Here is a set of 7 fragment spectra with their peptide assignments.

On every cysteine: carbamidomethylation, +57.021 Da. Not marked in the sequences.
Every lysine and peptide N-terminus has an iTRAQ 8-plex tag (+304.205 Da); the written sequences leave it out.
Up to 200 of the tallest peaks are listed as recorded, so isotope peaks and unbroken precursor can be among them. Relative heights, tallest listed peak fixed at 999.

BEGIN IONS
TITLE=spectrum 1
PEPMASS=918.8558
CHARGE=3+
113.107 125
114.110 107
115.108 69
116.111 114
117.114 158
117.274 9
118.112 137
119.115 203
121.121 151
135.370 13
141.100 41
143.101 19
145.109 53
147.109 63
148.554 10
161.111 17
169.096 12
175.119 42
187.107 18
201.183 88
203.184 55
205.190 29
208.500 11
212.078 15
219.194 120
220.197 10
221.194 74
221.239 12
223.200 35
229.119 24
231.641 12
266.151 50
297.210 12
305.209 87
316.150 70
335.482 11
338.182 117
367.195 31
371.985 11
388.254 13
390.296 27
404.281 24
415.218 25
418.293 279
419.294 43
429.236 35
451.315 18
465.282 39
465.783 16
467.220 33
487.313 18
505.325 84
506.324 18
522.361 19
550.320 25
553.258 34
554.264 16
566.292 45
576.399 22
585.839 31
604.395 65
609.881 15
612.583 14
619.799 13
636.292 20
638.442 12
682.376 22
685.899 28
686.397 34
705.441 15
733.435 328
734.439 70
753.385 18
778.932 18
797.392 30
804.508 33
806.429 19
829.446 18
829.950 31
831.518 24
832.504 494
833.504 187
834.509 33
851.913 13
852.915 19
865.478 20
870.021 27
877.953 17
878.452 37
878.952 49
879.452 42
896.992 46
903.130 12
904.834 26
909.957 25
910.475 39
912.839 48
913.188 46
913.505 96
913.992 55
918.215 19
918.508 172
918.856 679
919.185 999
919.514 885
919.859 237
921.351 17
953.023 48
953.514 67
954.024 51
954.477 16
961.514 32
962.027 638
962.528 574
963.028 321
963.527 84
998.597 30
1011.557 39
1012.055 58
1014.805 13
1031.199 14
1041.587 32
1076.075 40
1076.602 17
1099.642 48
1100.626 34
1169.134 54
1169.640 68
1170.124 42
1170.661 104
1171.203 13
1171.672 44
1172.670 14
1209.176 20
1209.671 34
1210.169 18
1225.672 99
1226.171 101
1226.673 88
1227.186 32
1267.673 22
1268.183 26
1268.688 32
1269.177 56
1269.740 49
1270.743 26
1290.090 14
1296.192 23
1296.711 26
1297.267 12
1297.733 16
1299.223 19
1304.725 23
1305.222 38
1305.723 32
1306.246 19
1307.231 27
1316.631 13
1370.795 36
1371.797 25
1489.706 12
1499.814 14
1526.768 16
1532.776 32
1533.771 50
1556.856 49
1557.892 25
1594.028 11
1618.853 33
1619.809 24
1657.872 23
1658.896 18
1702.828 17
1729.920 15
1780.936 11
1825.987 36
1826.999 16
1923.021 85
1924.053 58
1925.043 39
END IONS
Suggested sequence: ISVEVPPATGETVATKVEYR
Probability correct: 0.99
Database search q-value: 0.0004
Source protein: Histone-glutamine methyltransferase (PTTT1_LOCUS19370, A0A8J9S548)
Neutral mass: 2753.546 Da
Assigned peaks: 113.11 [tag reporter], 114.11 [tag reporter], 115.11 [tag reporter], 116.11 [tag reporter], 117.11 [tag reporter], 118.11 [tag reporter], 119.12 [tag reporter], 121.12 [tag reporter], 141.10 [int(PA-CO)], 169.10 [int(PA)], 175.12 [y1], 187.11 [int(SV)], 229.12 [int(VE)], 266.15 [int(PPA)], 305.21 [tag ion], 316.15 [int(SVE)], 338.18 [y2], 367.20 [int(PPAT)], 390.30 [a1], 415.22 [int(SVEV)], 418.29 [b1], 419.29 [b1 isotope], 467.22 [y3], 487.31 [b2-H2O], 505.33 [b2], 506.32 [b2 isotope], 550.32 [y6++], 553.26 [int(PPATGE)], 554.26 [int(PPATGE) isotope], 566.29 [y4], 576.40 [a3], 585.84 [y7++], 604.40 [b3], 685.90 [y9++], 686.40 [y9++ isotope], 705.44 [a4], 733.44 [b4], 734.44 [b4 isotope], 778.93 [y11++], 804.51 [a5], 829.45 [y12++], 829.95 [y12++ isotope], 832.50 [b5], 833.50 [b5 isotope], 834.51 [b5 2nd isotope], 912.84 [parent-H2O+++], 913.19 [parent-NH3+++], 913.51 [y14++], 918.86 [parent+++], 919.19 [parent+++ isotope], 919.51 [parent+++ 2nd isotope], 953.02 [y15-H2O++], 953.51 [y15-NH3++], 954.02 [y15-NH3++ isotope], 962.03 [y15++], 962.53 [y15++ isotope], 963.03 [y15++ 2nd isotope], 963.53 [y15++ 3rd isotope], 998.60 [y5], 1011.56 [y16++], 1012.06 [y16++ isotope], 1076.08 [y17++], 1099.64 [y6], 1169.13 [y19++], 1169.64 [y19++ isotope], 1170.66 [y7], 1171.67 [y7 isotope], 1172.67 [y7 2nd isotope], 1209.18 [b18++], 1209.67 [b18++ isotope], 1210.17 [b18++ 2nd isotope], 1269.74 [y8], 1270.74 [y8 isotope], 1370.80 [y9], 1371.80 [y9 isotope], 1499.81 [y10], 1556.86 [y11], 1657.87 [y12], 1825.99 [y14], 1827.00 [y14 isotope], 1923.02 [y15]

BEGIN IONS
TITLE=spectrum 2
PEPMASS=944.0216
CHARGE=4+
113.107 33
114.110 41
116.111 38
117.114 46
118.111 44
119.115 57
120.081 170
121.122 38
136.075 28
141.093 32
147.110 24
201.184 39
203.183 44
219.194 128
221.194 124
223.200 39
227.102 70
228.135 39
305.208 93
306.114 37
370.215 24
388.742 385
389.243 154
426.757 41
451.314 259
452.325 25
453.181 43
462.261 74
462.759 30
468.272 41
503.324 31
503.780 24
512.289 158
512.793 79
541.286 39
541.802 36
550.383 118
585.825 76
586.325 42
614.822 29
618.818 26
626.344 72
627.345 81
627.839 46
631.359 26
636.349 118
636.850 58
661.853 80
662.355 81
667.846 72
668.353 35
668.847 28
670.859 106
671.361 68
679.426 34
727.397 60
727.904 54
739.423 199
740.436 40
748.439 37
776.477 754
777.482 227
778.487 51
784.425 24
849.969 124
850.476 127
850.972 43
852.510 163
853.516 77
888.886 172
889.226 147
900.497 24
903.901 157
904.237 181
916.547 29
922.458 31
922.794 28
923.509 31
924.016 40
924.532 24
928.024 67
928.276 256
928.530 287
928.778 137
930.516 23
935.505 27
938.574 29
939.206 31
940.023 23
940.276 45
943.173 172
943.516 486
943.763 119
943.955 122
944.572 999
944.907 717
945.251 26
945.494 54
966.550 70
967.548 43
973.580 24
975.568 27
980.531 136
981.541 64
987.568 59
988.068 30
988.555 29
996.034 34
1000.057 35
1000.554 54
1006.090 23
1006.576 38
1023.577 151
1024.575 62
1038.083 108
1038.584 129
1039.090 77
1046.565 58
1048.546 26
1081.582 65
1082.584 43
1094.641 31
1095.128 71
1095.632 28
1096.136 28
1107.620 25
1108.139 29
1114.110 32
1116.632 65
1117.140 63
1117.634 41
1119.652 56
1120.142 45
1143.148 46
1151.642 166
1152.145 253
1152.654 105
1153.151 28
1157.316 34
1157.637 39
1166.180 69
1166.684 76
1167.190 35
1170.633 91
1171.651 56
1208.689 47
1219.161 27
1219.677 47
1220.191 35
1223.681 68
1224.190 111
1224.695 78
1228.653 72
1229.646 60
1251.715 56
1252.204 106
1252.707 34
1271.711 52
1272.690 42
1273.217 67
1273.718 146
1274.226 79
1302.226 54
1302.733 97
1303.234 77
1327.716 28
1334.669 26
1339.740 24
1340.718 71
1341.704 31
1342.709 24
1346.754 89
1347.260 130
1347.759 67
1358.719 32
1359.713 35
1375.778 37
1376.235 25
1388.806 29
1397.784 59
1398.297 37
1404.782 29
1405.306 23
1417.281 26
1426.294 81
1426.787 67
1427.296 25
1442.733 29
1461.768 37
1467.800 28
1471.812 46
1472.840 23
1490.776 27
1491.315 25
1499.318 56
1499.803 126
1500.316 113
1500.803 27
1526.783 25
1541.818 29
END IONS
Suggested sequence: YSALINGFTSINLTKVDVFTGM[Oxidation]PEVK
Probability correct: 0.99
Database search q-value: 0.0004
Source protein: Adenylosuccinate synthetase (PHATRDRAFT_26256, B7FUM7)
Neutral mass: 3772.057 Da
Assigned peaks: 113.11 [tag reporter], 114.11 [tag reporter], 116.11 [tag reporter], 117.11 [tag reporter], 118.11 [tag reporter], 119.12 [tag reporter], 121.12 [tag reporter], 136.08 [Y immonium], 227.10 [int(PE)], 228.14 [int(IN)], 388.74 [y4++], 389.24 [y4++ isotope], 451.31 [y1], 453.18 [int(FTGM[Oxidation])], 462.26 [y5++], 462.76 [y5++ isotope], 468.27 [b1], 541.29 [y7++], 550.38 [y2], 614.82 [y8++], 626.34 [b3], 679.43 [y3], 739.42 [b4], 776.48 [y4], 777.48 [y4 isotope], 778.49 [y4 2nd isotope], 852.51 [b5], 853.52 [b5 isotope], 923.51 [y5], 928.02 [parent-CH4SO++++], 928.28 [parent-CH4SO++++ isotope], 928.53 [parent-CH4SO++++ 2nd isotope], 928.78 [parent-CH4SO++++ 3rd isotope], 966.55 [b6], 967.55 [b6 isotope], 980.53 [y6], 981.54 [y6 isotope], 987.57 [y12++], 988.07 [y12++ isotope], 1023.58 [b7], 1024.58 [b7 isotope], 1038.08 [y13++], 1038.58 [y13++ isotope], 1039.09 [y13++ 2nd isotope], 1081.58 [y7], 1082.58 [y7 isotope], 1094.64 [y14++], 1107.62 [b15-H2O++], 1108.14 [b15-NH3++], 1116.63 [b15++], 1117.14 [b15++ isotope], 1117.63 [b15++ 2nd isotope], 1119.65 [y15-CH4SO++], 1143.15 [y15-NH3++], 1151.64 [y15++], 1152.15 [y15++ isotope], 1152.65 [y15++ 2nd isotope], 1153.15 [y15++ 3rd isotope], 1166.18 [b16++], 1166.68 [b16++ isotope], 1167.19 [b16++ 2nd isotope], 1170.63 [b8], 1223.68 [b17++], 1224.19 [b17++ isotope], 1224.70 [b17++ 2nd isotope], 1228.65 [y8], 1229.65 [y8 isotope], 1251.72 [y17++], 1271.71 [b9], 1273.22 [b18++], 1273.72 [b18++ isotope], 1274.23 [b18++ 2nd isotope], 1302.23 [y18++], 1302.73 [y18++ isotope], 1303.23 [y18++ 2nd isotope], 1327.72 [y9], 1340.72 [b10-H2O], 1341.70 [b10-NH3], 1342.71 [b10-NH3 isotope], 1346.75 [b19++], 1347.26 [b19++ isotope], 1347.76 [b19++ 2nd isotope], 1358.72 [b10], 1359.71 [b10 isotope], 1375.78 [y19++], 1417.28 [b21-NH3++], 1442.73 [y10], 1471.81 [b11], 1490.78 [b22-NH3++], 1499.32 [b22++], 1541.82 [y11]

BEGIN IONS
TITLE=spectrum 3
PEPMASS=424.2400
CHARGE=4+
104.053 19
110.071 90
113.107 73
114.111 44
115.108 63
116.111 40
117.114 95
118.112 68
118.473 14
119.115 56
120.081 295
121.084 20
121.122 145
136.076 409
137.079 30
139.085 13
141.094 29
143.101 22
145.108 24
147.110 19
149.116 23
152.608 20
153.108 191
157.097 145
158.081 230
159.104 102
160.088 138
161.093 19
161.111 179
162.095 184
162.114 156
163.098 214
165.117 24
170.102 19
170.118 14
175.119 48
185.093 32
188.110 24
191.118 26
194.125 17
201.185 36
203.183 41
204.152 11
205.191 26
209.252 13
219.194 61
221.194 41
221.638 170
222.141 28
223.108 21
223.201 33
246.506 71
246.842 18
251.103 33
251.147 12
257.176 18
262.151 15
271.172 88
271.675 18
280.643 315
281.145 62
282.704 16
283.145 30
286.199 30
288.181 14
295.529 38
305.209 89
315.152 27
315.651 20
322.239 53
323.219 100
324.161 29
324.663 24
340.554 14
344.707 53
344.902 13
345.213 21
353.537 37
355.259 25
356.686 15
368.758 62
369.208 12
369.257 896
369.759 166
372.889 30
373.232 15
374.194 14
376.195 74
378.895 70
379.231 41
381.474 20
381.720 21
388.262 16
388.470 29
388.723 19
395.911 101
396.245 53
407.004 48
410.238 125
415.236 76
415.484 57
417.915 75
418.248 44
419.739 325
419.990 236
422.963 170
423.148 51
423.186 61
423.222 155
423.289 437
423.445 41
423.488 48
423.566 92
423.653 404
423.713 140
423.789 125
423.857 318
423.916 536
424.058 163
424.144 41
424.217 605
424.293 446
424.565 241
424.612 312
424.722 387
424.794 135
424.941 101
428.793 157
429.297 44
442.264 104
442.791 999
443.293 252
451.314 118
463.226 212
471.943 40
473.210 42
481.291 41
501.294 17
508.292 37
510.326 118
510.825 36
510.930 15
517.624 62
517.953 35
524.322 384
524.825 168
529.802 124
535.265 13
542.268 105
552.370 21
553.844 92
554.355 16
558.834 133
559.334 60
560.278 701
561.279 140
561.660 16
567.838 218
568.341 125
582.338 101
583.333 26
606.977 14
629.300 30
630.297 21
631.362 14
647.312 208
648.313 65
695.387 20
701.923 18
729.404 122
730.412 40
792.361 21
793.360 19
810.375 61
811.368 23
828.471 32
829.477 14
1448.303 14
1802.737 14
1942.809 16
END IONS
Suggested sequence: KFYSPSNSR
Probability correct: 0.99
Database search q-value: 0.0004
Source protein: Peptidase M16C associated domain-containing protein (PHATRDRAFT_232, B7FSD7)
Neutral mass: 1692.931 Da
Assigned peaks: 113.11 [tag reporter], 114.11 [tag reporter], 115.11 [tag reporter], 116.11 [tag reporter], 117.11 [tag reporter], 118.11 [tag reporter], 119.12 [tag reporter], 121.12 [tag reporter], 136.08 [Y immonium], 137.08 [Y immonium isotope], 157.10 [int(SP-CO)], 175.12 [y1], 185.09 [int(SP)], 223.11 [y4-H2O++], 251.10 [int(YS)], 262.15 [y2], 280.64 [y5++], 281.15 [y5++ isotope], 315.15 [y6-H2O++], 315.65 [y6-H2O++ isotope], 324.16 [y6++], 324.66 [y6++ isotope], 369.26 [b1++], 369.76 [b1++ isotope], 376.20 [y3], 419.74 [parent-H2O++++], 419.99 [parent-NH3++++], 442.79 [b2++], 443.29 [b2++ isotope], 463.23 [y4], 524.32 [b3++], 524.83 [b3++ isotope], 542.27 [y5-H2O], 558.83 [b4-H2O++], 559.33 [b4-H2O++ isotope], 560.28 [y5], 561.28 [y5 isotope], 567.84 [b4++], 568.34 [b4++ isotope], 629.30 [y6-H2O], 647.31 [y6], 648.31 [y6 isotope], 792.36 [y7-H2O], 793.36 [y7-H2O isotope], 810.38 [y7]

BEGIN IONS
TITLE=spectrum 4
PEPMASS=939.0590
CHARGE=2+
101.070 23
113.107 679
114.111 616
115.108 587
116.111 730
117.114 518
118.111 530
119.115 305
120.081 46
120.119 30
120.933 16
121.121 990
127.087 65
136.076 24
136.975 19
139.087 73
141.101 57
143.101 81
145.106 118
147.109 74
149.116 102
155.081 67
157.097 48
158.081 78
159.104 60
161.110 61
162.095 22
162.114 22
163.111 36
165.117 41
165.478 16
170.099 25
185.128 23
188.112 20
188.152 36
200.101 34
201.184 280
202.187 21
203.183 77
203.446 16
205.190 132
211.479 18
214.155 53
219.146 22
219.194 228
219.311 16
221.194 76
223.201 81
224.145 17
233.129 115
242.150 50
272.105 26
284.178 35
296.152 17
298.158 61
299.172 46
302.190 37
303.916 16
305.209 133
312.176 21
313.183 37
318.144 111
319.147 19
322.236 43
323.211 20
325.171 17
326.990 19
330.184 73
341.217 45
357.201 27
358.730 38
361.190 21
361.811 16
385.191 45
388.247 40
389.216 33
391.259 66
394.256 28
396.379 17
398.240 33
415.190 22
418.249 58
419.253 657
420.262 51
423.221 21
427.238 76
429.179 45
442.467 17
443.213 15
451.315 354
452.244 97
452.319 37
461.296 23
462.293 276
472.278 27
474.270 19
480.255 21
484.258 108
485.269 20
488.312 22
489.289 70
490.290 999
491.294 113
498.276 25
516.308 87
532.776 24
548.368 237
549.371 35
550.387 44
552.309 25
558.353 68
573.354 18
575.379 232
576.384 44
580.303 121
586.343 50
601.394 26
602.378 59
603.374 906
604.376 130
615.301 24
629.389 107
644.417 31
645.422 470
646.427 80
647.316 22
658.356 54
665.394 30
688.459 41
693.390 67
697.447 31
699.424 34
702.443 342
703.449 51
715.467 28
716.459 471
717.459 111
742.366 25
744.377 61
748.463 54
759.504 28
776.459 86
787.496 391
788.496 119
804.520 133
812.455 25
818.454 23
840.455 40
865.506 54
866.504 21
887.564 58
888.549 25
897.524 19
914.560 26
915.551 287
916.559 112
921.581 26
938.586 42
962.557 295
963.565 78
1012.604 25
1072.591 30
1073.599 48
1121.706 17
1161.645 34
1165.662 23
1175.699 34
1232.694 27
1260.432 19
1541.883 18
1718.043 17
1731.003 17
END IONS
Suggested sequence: NAIIAQPYGPPK
Probability correct: 0.99
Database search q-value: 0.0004
Source protein: Mitochondria-targeted chaperonin (CPN60_1, B7FQ72)
Neutral mass: 1876.103 Da
Assigned peaks: 101.07 [Q immonium], 113.11 [tag reporter], 114.11 [tag reporter], 115.11 [tag reporter], 116.11 [tag reporter], 117.11 [tag reporter], 118.11 [tag reporter], 119.12 [tag reporter], 120.12 [tag reporter], 121.12 [tag reporter], 127.09 [int(GP-CO)], 136.08 [Y immonium], 155.08 [int(GP)], 185.13 [int(AI)], 200.10 [int(AQ)], 305.21 [tag ion], 313.18 [int(IAQ)], 318.14 [int(PYG)], 319.15 [int(PYG) isotope], 391.26 [a1], 419.25 [b1], 451.32 [y1], 452.32 [y1 isotope], 462.29 [a2], 472.28 [b2-H2O], 490.29 [b2], 491.29 [b2 isotope], 548.37 [y2], 549.37 [y2 isotope], 575.38 [a3], 576.38 [a3 isotope], 586.34 [b3-NH3], 603.37 [b3], 604.38 [b3 isotope], 645.42 [y3], 646.43 [y3 isotope], 688.46 [a4], 699.42 [b4-NH3], 702.44 [y4], 703.45 [y4 isotope], 716.46 [b4], 717.46 [b4 isotope], 759.50 [a5], 787.50 [b5], 788.50 [b5 isotope], 865.51 [y5], 866.50 [y5 isotope], 915.55 [b6], 916.56 [b6 isotope], 962.56 [y6], 963.57 [y6 isotope], 1012.60 [b7], 1073.60 [y7-NH3], 1161.65 [y8], 1232.69 [b9]

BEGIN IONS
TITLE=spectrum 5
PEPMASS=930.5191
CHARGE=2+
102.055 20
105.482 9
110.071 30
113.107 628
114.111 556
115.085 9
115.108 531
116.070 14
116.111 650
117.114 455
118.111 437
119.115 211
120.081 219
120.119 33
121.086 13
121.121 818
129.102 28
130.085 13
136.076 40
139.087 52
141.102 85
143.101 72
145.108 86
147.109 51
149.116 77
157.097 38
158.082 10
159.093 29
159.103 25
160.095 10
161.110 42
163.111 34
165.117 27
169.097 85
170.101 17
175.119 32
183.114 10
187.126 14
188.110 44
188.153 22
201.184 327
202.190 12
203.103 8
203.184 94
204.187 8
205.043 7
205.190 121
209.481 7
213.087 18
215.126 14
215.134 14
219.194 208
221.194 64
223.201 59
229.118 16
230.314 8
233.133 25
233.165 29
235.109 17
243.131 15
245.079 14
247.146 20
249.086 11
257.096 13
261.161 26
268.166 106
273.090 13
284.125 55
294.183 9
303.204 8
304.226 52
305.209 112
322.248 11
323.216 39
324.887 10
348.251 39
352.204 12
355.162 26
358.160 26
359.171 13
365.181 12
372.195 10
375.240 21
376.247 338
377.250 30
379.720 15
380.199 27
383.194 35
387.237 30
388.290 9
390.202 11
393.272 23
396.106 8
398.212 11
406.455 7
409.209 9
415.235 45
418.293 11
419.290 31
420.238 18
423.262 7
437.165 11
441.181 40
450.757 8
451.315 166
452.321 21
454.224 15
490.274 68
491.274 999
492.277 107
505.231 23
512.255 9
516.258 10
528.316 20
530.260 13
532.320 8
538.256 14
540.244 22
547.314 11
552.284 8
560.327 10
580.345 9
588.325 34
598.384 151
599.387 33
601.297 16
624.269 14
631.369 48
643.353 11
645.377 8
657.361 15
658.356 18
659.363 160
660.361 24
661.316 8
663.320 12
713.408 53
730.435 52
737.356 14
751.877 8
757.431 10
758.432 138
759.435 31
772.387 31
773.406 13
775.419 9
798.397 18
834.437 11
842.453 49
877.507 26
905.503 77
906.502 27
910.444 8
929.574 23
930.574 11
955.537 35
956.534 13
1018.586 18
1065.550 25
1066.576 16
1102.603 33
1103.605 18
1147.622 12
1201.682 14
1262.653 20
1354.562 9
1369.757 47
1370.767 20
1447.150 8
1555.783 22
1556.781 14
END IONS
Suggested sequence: ADPAVFLEDFK
Probability correct: 0.99
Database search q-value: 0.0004
Source protein: Uncharacterized protein (PTTT1_LOCUS40719, A0A8J9SDX5)
Neutral mass: 1859.024 Da
Assigned peaks: 102.06 [E immonium], 113.11 [tag reporter], 114.11 [tag reporter], 115.11 [tag reporter], 116.11 [tag reporter], 117.11 [tag reporter], 118.11 [tag reporter], 119.12 [tag reporter], 120.12 [tag reporter], 121.12 [tag reporter], 141.10 [int(PA-CO)], 169.10 [int(PA)], 170.10 [int(PA) isotope], 213.09 [int(DP)], 243.13 [int(LE)], 268.17 [int(PAV)], 284.13 [int(DPA)], 305.21 [tag ion], 348.25 [a1], 358.16 [int(LED)], 376.25 [b1], 377.25 [b1 isotope], 390.20 [int(FLE)], 415.24 [int(PAVF)], 451.32 [y1], 452.32 [y1 isotope], 491.27 [b2], 492.28 [b2 isotope], 528.32 [int(PAVFL)], 560.33 [a3], 588.33 [b3], 598.38 [y2], 599.39 [y2 isotope], 631.37 [a4], 657.36 [int(PAVFLE)], 659.36 [b4], 660.36 [b4 isotope], 713.41 [y3], 730.44 [a5], 758.43 [b5], 759.44 [b5 isotope], 842.45 [y4], 877.51 [a6], 905.50 [b6], 906.50 [b6 isotope], 955.54 [y5], 956.53 [y5 isotope], 1018.59 [b7], 1102.60 [y6], 1103.61 [y6 isotope], 1147.62 [b8], 1201.68 [y7], 1262.65 [b9], 1369.76 [y9], 1370.77 [y9 isotope]

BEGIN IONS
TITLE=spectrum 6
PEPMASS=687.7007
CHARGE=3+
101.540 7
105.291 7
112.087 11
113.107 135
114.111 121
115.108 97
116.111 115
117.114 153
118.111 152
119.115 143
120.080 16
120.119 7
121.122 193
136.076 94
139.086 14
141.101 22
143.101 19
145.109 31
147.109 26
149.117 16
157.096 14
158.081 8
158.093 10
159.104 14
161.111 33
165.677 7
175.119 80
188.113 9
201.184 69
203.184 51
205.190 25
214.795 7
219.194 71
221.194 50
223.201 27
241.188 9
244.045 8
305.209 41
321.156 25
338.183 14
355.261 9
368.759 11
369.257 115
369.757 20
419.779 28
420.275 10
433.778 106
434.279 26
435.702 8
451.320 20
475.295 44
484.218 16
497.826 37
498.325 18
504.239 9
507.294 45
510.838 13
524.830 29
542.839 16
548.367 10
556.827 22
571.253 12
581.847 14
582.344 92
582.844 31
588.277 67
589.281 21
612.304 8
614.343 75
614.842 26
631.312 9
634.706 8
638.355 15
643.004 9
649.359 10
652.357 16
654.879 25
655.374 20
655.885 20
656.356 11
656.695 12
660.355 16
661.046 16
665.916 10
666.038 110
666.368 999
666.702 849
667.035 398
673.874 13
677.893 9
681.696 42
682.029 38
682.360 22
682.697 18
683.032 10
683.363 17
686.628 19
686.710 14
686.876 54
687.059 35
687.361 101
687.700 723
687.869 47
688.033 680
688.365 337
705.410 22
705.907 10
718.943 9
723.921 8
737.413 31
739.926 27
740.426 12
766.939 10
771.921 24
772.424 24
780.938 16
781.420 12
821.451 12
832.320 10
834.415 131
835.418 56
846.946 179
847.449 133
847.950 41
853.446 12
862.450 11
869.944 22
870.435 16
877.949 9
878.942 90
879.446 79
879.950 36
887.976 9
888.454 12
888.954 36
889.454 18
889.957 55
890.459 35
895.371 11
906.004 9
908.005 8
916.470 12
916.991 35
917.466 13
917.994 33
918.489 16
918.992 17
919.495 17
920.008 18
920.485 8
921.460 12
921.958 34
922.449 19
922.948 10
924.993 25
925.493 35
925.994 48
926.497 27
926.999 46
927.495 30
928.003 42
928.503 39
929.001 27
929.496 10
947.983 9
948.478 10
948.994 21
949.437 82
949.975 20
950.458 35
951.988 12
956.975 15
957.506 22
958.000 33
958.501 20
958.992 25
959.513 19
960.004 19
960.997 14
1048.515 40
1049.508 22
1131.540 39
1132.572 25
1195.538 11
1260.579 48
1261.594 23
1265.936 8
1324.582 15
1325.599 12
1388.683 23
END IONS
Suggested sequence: KEM[Oxidation]VDFVSYYR
Probability correct: 0.99
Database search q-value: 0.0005
Source protein: Uncharacterized protein (PTTT1_LOCUS2329, A0A8J9SDG2)
Neutral mass: 2060.080 Da
Assigned peaks: 112.09 [R-NH3 immonium], 113.11 [tag reporter], 114.11 [tag reporter], 115.11 [tag reporter], 116.11 [tag reporter], 117.11 [tag reporter], 118.11 [tag reporter], 119.12 [tag reporter], 120.12 [tag reporter], 121.12 [tag reporter], 136.08 [Y immonium], 158.09 [y1-NH3], 175.12 [y1], 305.21 [tag ion], 321.16 [y2-NH3], 338.18 [y2], 369.26 [b1++], 369.76 [b1++ isotope], 433.78 [b2++], 434.28 [b2++ isotope], 484.22 [y3-NH3], 507.29 [b3++], 556.83 [b4++], 571.25 [y4-NH3], 588.28 [y4], 589.28 [y4 isotope], 614.34 [b5++], 614.84 [b5++ isotope], 666.37 [parent-CH4SO+++], 666.70 [parent-CH4SO+++ isotope], 667.04 [parent-CH4SO+++ 2nd isotope], 681.70 [parent-H2O+++], 682.03 [parent-H2O+++ isotope], 682.36 [parent-H2O+++ 2nd isotope], 682.70 [parent-H2O+++ 3rd isotope], 687.70 [parent+++], 688.03 [parent+++ isotope], 688.37 [parent+++ 2nd isotope], 737.41 [b7++], 771.92 [b8-H2O++], 772.42 [b8-H2O++ isotope], 780.94 [b8++], 834.42 [y6], 835.42 [y6 isotope], 853.45 [b9-H2O++], 862.45 [b9++], 949.44 [y7], 1048.52 [y8], 1131.54 [y9-CH4SO], 1195.54 [y9], 1260.58 [y10-CH4SO], 1324.58 [y10]

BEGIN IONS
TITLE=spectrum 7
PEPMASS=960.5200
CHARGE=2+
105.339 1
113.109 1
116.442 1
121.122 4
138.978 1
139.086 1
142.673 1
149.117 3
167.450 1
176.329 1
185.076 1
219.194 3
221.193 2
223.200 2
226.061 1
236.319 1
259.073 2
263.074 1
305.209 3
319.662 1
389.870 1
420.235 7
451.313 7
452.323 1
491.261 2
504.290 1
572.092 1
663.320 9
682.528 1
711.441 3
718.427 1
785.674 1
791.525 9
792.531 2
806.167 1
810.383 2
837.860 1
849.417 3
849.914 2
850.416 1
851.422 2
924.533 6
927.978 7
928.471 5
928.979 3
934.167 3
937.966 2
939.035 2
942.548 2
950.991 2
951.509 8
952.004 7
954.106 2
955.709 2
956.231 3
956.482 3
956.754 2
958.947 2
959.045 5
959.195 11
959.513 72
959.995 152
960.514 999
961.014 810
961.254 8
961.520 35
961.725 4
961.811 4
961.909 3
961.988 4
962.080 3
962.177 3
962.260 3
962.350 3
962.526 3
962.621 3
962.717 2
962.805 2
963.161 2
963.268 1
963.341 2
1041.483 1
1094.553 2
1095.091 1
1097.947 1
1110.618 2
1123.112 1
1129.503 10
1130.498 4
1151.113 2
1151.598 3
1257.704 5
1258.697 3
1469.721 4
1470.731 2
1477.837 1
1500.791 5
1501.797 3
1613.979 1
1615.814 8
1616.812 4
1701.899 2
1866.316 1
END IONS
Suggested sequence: DAGDFGFDGGLLK
Probability correct: 0.90
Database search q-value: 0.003
Source protein: Protein fucoxanthin chl a/c protein (Lhcr11, B7GAS4)
Neutral mass: 1919.025 Da
Assigned peaks: 113.11 [tag reporter], 121.12 [tag reporter], 305.21 [tag ion], 420.24 [b1], 451.31 [y1], 663.32 [b4], 791.53 [y5], 792.53 [y5 isotope], 810.38 [b5], 951.51 [parent-H2O++], 952.00 [parent-H2O++ isotope], 960.51 [parent++], 961.01 [parent++ isotope], 961.52 [parent++ 2nd isotope], 1129.50 [b8], 1130.50 [b8 isotope], 1257.70 [y9], 1258.70 [y9 isotope], 1469.72 [b12], 1470.73 [b12 isotope], 1500.79 [y12], 1501.80 [y12 isotope]

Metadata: Sampled organism(s): Phaeodactylum tricornutum. The sample was digested using trypsin. Data acquired on LTQ Orbitrap Velos.